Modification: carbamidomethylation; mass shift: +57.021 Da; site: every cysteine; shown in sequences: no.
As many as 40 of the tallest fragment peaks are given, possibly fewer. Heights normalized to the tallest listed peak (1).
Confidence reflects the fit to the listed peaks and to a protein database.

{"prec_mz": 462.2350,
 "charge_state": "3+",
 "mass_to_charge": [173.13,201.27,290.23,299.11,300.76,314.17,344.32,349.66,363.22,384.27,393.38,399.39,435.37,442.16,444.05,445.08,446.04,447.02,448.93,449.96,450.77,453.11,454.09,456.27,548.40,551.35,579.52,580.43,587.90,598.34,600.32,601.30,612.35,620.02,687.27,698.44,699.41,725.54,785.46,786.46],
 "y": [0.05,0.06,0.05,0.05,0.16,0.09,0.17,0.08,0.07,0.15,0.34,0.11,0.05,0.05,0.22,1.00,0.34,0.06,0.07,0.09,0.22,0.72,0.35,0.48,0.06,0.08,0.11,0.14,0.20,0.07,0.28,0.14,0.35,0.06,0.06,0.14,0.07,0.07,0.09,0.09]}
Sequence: KPLPDFSFYDR 0.99
Modified residues: none
Formula: C66H93N15O18
Precursor error: +0.6 ppm
Backbone bonds with an ion: 6 of 10
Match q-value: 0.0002
Measured neutral mass: 1383.683 Da
Order not shown by the fragments: K1-P2, L3-D5, D10-R11
Assigned peaks: y2 = 290.23; y3 = 453.11; y4 = 600.32; y4++ = 300.76; y5 = 687.27; y5++ = 344.32; y9++ = 580.43; b5 = 551.35; b6 = 698.44; b6++ = 349.66; b7 = 785.46; b7++ = 393.38; b9++ = 548.40; y10-H2O++ = 620.02; b7-H2O++ = 384.27; precursor-H2O+++ = 456.27; y4 isotope = 601.30; b6 isotope = 699.41

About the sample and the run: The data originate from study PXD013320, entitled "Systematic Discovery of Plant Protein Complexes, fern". The biological material was derived from Ceratopteris richardii. Experimental condition: run type: fraction series; material: frond extract; extract: native extract, size exclusion chromatography. The sample was digested using trypsin. The instrument was Orbitrap Fusion. Fragment tolerance: 0.5 m/z.